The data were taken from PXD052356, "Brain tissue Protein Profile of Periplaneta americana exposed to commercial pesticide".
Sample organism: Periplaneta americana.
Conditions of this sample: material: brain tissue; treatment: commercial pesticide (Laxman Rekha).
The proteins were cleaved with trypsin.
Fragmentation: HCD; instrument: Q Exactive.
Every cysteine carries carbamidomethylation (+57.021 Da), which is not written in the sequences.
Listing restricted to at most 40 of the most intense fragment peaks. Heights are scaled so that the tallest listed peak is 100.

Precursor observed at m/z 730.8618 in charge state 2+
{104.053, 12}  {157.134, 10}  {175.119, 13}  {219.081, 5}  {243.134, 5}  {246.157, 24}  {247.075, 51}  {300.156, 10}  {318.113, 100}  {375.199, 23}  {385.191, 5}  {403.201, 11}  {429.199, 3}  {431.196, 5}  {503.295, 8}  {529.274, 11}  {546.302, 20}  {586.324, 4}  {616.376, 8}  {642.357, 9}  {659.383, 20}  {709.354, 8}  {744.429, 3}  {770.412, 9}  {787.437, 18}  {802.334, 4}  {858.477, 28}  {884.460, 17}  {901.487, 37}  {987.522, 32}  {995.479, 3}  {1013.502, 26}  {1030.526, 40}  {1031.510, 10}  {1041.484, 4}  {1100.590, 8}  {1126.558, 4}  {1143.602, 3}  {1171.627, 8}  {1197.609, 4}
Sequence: MDALENQLK[+43.0058]EAR
Assignment confidence: highly likely, 90%
Mods: carbamylation on K9
Formula: C59H101N19O22S
Monoisotopic mass: 1459.7089 Da
Share of listed intensity explained: 76%
Cleavages seen: 10 of 11
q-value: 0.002
Order taken from the database: M1-D2
Fragment ions: Imm-M = 104.053, y1 = 175.119, a2 = 219.081, internal LE = 243.134, y2 = 246.157, b2 = 247.075, internal DAL = 300.156, b3 = 318.113, y3 = 375.199, a4 = 403.201, internal DALE = 429.199, b4 = 431.196, y4-NH3 = 529.274, y4 = 546.302, y5-NH3 = 642.357, y5 = 659.383, y6-NH3 = 770.412, y6 = 787.437, b7 = 802.334, y7-NH3 = 884.460, y7 = 901.487, y8-NH3 = 1013.502, y8 = 1030.526, y9 = 1143.602